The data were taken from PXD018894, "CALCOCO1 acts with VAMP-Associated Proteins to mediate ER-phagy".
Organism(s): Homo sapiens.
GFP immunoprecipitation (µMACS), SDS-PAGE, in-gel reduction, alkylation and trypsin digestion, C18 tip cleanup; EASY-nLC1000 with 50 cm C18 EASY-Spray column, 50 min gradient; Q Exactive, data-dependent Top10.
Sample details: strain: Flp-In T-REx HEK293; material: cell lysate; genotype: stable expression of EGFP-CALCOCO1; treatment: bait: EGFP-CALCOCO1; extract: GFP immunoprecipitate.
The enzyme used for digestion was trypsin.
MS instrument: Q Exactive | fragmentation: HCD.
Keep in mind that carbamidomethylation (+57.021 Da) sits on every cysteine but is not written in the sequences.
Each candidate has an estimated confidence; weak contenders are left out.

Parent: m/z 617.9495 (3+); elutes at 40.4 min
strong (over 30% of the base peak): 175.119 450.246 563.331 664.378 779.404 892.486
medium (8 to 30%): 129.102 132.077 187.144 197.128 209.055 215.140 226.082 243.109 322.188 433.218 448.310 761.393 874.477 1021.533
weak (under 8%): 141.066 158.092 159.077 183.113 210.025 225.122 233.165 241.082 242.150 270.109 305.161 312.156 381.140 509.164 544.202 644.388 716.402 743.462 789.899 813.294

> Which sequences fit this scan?
NQGDEEGTEIDTLQFR [99%]

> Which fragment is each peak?
mz,ion
175.119,y1 +R
322.188,y2 +F
450.246,y3 +Q
563.331,y4 +L
664.378,y5 +T
779.404,y6 +D
892.486,y7 +I
1021.533,y8 +E
243.109,b2 +NQ
544.202,b5 +GDE
158.092,y1-NH3
305.161,y2-NH3
433.218,y3-NH3
761.393,y6-H2O
874.477,y7-H2O
226.082,b2-NH3
813.294,b8-H2O
141.066,int. GT-H2O
159.077,int. GT
187.144,int. TL-CO
197.128,int. TL-H2O
215.140,int. TL
242.150,int. LQ

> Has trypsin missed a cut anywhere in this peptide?
It has none.

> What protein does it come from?
DNA-directed RNA polymerases I and III subunit RPAC1 (POLR1C, O15160), residues 126 to 141.

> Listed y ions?
y1, y2, y3, y4, y5, y6, y7 and y8.

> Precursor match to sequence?
The theoretical m/z is 617.9500, which gives an error of -0.9 ppm.